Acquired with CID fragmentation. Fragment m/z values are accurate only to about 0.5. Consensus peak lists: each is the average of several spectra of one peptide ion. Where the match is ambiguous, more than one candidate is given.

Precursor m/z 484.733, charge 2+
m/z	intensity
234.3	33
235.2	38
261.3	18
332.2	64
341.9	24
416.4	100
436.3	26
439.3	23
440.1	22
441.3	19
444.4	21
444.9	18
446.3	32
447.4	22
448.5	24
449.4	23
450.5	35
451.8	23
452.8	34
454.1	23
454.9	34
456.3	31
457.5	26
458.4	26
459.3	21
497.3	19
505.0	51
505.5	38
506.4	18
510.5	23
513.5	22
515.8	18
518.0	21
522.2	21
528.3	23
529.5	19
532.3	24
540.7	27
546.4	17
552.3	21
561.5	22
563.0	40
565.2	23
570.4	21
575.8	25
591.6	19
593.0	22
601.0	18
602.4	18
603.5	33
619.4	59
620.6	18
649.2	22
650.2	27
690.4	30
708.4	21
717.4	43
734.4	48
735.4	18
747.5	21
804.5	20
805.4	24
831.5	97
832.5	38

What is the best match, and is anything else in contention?
HPDNPFNK
Reliability: 0.99

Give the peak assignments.
261.3: y2, 505.5: y4, 619.4: y5, 734.4: y6, 831.5: y7, 416.4: y7²⁺, 235.2: b2, 708.4: b6, 602.4: y5-NH3, 332.2: b3-H2O, 690.4: b6-H2O, 804.5: b7-H2O, 805.4: b7-NH3, 620.6: y5+i, 735.4: y6+i, 832.5: y7+i